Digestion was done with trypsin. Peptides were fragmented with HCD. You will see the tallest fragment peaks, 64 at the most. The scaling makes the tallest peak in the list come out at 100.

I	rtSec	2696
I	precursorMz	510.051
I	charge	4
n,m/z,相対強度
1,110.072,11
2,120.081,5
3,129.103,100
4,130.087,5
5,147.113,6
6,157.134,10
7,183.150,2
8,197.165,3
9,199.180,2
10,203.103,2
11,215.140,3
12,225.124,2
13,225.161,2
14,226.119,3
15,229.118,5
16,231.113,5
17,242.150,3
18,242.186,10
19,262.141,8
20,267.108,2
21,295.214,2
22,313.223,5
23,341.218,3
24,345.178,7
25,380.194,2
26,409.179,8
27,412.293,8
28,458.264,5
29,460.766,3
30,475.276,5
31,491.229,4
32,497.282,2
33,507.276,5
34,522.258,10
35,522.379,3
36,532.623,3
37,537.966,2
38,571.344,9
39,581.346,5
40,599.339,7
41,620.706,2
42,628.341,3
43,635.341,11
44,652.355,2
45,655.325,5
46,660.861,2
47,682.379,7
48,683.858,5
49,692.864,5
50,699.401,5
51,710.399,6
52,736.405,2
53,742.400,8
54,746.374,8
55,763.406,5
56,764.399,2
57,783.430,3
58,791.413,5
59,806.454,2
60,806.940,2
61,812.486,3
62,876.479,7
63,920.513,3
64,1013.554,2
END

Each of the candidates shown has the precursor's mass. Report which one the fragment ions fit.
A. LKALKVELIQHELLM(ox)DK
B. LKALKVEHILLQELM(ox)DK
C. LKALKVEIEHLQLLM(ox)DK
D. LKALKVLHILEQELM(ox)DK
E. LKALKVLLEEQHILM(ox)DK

C

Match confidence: 99%
Marked peaks: 129.103 [y1-H2O]; 635.341 [y5]; 110.072 [immonium H]; 242.186 [b2]; 522.258 [y4]; 571.344 [y5-CH4SO]; 742.400 [y12^2]; 409.179 [y3]; 746.374 [y6-NH3]; 262.141 [y2]; 412.293 [internal ALKV]; 345.178 [y3-CH4SO]; 876.479 [y7]; 599.339 [y15^3]; 147.113 [y1]; 710.399 [y12-CH4SO^2]; 130.087 [y1-NH3]; 313.223 [b3]; 581.346 [b10^2]; 683.858 [y11-H2O^2]; 699.401 [y6-CH4SO]; 458.264 [y4-CH4SO]; 507.276 [y8^2]; 475.276 [y8-CH4SO^2]; 692.864 [y11^2]; 763.406 [y6]; 812.486 [y7-CH4SO]; 628.341 [y10^2]; 660.861 [y11-CH4SO^2]; 537.966 [y13^3]; 1013.554 [y8]; 380.194 [internal IEH]; 225.161 [b2-NH3]; 806.454 [y13^2]; 295.214 [b3-H2O]